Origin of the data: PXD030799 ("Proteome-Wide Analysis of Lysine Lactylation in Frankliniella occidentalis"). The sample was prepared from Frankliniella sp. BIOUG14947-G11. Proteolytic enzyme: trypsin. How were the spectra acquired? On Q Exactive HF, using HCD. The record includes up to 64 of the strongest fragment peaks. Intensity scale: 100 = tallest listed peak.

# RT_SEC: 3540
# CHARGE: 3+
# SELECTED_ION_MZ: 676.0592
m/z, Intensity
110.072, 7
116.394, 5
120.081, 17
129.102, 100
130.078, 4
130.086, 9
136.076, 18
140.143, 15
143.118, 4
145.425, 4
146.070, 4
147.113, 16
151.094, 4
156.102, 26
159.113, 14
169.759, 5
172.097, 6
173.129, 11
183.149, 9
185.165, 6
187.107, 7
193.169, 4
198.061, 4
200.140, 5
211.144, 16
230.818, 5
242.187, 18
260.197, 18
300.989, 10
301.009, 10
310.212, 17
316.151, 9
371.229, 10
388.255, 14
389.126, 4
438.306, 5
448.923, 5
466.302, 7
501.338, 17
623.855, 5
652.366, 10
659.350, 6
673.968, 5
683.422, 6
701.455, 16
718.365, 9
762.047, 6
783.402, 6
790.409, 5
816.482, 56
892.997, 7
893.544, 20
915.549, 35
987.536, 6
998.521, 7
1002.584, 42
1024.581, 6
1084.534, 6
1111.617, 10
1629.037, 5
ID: IKPLVLDNMSVDK[Lactyl]LQLK [90%]
Molecular formula: C91H160N22O27S
Calculated monoisotopic mass: 2025.1544 Da
Mass error: +0.7 ppm
Explained intensity: 57%
Backbone bonds with an ion: 10 of 16
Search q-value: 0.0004
Residues the ladder does not order: I1-K2, P3-N8
Fragment assignments:
129.102 → y1-H2O
816.482 → y6
1002.584 → y8
915.549 → y7
893.544 → b8
260.197 → y2
242.187 → b2
310.212 → int(PLV)
501.338 → y4
701.455 → y5
147.113 → y1
388.255 → y3
371.229 → y3-NH3
1111.617 → b10
652.366 → int(PLVLDN)
130.086 → y1-NH3
892.997 → y15++
1024.581 → b9
438.306 → int(KPLV)